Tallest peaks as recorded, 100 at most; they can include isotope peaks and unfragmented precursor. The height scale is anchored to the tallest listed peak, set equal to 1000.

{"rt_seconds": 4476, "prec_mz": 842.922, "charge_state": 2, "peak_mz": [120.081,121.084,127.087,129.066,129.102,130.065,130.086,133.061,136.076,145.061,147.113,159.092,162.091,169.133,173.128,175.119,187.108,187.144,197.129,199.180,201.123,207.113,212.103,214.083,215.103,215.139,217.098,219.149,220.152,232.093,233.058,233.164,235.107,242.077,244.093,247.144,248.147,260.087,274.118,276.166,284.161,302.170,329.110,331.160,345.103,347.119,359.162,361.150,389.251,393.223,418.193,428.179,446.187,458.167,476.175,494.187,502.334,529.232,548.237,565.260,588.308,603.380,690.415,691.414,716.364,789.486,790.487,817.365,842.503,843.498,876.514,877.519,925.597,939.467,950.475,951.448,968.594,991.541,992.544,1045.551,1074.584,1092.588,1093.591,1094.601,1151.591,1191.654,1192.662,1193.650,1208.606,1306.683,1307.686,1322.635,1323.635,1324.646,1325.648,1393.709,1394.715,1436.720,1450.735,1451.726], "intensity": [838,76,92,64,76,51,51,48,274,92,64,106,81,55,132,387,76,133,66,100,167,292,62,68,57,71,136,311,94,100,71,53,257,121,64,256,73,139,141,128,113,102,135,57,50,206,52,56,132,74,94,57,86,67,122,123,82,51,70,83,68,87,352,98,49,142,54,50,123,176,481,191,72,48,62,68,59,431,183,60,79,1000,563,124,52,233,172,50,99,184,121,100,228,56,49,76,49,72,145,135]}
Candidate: FSGSDVTDSVSTLLTR
Estimated probability: 0.99
Chemical formula: C71H117N19O28
Intensity explained: 67%
Bond coverage: 14 of 15
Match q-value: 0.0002
Organism: Salpingoeca rosetta
Precursor neutral mass: 1683.829 Da
Order not shown by the fragments: F1-S2
Matched peaks: y1 (175.119) | y2 (276.166) | y3 (389.251) | y4 (502.334) | y5 (603.380) | y6 (690.415) | y7 (789.486) | y8 (876.514) | y9 (991.541) | y10 (1092.588) | y11 (1191.654) | y12 (1306.683) | y13 (1393.709) | y14 (1450.735) | b2 (235.107) | b5 (494.187) | y10-18 (1074.584) | b2-18 (217.098) | b3-18 (274.118) | b4-18 (361.150) | b5-18 (476.175) | a2 (207.113) | int SG (145.061) | int VT-28 (173.128) | int SV (187.108) | int TL-28 (187.144) | int TL-18 (197.129) | int VT (201.123) | int SGS-18 (214.083) | int DV (215.103) | int TL (215.139) | int SGS (232.093) | int GSD-18 (242.077) | int GSD (260.087) | int STL-18 (284.161) | int STL (302.170) | int SGSD (347.119) | imm F (120.081) | imm F 13C (121.084) | y6 13C (691.414) | y7 13C (790.487) | y8 13C (877.519) | y9 13C (992.544) | y10 13C (1093.591) | y10 13C2 (1094.601) | y11 13C (1192.662) | y12 13C (1307.686) | y13 13C (1394.715)

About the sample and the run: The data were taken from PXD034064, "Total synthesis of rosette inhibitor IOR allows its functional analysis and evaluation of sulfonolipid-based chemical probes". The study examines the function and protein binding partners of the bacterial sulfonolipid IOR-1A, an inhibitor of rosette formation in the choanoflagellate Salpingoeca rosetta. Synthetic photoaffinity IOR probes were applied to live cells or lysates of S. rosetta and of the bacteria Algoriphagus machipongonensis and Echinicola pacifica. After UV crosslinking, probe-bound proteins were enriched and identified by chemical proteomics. Photoaffinity probe (7.5 µM) labelling with UV crosslinking, then click chemistry to biotin-TAMRA. Streptavidin enrichment with on-bead trypsin/Lys-C digestion, or in-gel digestion. Nano-LC on a 50 cm C18 column, DDA on Q Exactive Plus/HF. The digesting enzyme was trypsin.